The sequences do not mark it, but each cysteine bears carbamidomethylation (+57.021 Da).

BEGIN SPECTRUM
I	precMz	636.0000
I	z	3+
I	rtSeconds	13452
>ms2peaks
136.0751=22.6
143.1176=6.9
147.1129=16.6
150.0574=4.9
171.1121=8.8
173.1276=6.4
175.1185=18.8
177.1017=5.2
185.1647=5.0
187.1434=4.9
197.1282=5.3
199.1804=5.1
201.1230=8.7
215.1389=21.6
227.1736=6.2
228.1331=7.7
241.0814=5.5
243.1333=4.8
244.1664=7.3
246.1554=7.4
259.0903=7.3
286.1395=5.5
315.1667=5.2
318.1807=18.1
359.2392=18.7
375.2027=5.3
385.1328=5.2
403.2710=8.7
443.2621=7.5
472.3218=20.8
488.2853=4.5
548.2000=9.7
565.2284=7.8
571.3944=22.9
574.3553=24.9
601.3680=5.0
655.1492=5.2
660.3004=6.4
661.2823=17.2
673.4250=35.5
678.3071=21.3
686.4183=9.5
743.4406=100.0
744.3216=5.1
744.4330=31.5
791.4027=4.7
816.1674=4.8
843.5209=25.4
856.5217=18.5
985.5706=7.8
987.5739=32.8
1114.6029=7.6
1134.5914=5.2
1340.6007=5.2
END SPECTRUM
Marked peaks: 136.0751 [imm Y] | 143.1176 [internal IG-CO] | 171.1121 [internal IG] | 175.1185 [y1] | 199.1804 [internal LI-CO] | 215.1389 [internal IE-CO] | 227.1736 [internal LI] | 241.0814 [b2-NH3] | 243.1333 [internal IE] | 246.1554 [y2] | 259.0903 [internal EE] | 286.1395 [internal IGD] | 359.2392 [y3] | 385.1328 [b4-NH3] | 472.3218 [y4] | 548.2000 [b5-NH3] | 565.2284 [b5] | 571.3944 [y5] | 660.3004 [b6-H2O] | 661.2823 [b6-NH3] | 678.3071 [b6] | 686.4183 [y6] | 743.4406 [y7] | 856.5217 [y8] | 985.5706 [y9] | 1114.6029 [y10]
Suggested sequence: QESGYLIEEIGDVLLAR isolated at M+1
Estimated confidence: 90%
Mods: none
Explained intensity: 56%
Backbone bonds with an ion: 12 of 16
Source protein: Rho guanine nucleotide exchange factor 1 (ARHGEF1, Q92888)
Protein's organism: Homo sapiens
Precursor neutral mass: 1904.978 Da (M+1 peak)
Stretches of unproven order: Q1-Y5

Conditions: The sample was sourced from Homo sapiens. Sample conditions: material: cultured cells; medium: RPMI 1640 with 10% fetal calf serum. Enzyme used for proteolysis: trypsin. Fragmentation | HCD.